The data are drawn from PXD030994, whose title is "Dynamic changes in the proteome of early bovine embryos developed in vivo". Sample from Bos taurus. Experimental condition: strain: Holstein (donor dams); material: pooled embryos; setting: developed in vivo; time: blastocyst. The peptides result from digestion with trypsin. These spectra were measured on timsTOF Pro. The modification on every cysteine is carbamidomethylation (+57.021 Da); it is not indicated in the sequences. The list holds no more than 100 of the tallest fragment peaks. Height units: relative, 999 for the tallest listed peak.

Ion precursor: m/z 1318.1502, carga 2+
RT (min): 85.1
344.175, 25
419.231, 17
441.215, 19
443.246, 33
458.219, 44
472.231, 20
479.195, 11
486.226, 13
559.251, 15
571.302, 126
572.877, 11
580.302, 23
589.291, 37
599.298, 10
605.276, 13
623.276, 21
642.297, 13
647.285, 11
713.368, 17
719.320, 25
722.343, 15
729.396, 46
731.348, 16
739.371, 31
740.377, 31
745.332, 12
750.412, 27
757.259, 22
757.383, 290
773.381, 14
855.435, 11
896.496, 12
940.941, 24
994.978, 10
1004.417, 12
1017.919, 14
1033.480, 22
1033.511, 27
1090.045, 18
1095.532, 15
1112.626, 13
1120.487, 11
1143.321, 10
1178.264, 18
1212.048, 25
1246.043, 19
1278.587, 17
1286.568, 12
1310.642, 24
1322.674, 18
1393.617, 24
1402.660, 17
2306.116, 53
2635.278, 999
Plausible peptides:
1) ETVQLWPGPSGYSSLTTLEGNVDGK [90%]
Mods: none | Monoisotopic mass: 2634.2813 Da | Precursor mass error: +1.7 ppm | Matched intensity: 68% | Source protein: Sialidase-1 (NEU1, A6BMK7) | Protein positions: 359-383 | Residues the ladder does not order: E1-V3, P7-S10, G11-S13, S14-L15, T16-E19, G20-K25
Fragment matches: 2635.278 -> parent | 757.383 -> b6 | 571.302 -> b5 | 2306.116 -> y22 | 458.219 -> b4 | 589.291 -> y6 | 739.371 -> b6-H2O | 1033.511 -> y10 | 1402.660 -> b13 | 1095.532 -> b10 | 559.251 -> int PGPSGY